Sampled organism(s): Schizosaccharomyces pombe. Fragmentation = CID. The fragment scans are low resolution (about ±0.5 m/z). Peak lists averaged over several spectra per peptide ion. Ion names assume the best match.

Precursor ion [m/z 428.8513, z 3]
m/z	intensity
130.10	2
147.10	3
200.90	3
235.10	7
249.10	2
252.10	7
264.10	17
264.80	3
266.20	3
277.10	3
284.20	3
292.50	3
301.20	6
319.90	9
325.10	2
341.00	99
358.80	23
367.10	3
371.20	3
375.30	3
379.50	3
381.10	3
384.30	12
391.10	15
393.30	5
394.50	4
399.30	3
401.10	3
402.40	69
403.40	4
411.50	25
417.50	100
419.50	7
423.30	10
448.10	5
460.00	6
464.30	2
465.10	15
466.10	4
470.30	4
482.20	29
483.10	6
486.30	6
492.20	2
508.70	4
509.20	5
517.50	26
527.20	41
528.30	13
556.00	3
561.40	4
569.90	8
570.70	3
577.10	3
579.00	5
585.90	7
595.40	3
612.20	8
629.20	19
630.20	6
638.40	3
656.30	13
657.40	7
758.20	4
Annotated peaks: {"147.10": "y1 +K", "284.20": "y2 +H", "470.30": "y3 +W", "527.20": "y4 +G", "264.10": "y4++", "656.30": "y5 +E", "402.40": "y6++ +F", "517.50": "y8++ +DD", "391.10": "y9+++ +H", "252.10": "b2 +NH", "367.10": "b3 +D", "482.20": "b4 +D", "629.20": "b5 +F", "758.20": "b6 +E", "569.90": "b9++ +GWH", "130.10": "y1-NH3", "235.10": "b2-NH3", "465.10": "b4-NH3", "466.10": "b4-NH3 13C", "483.10": "b4 13C", "528.30": "y4 13C", "630.20": "b5 13C"}
Interpretation: NHDDFEGWHK, 99%
Molecular formula: C57H73N17O18
Theoretical neutral mass: 1283.5319 Da
Matched intensity: 43%
Bonds covered: 9 of 9
From protein: Sulfite reductase [NADPH] subunit beta (sir1, Q1K9C2)
Residues: 1229-1238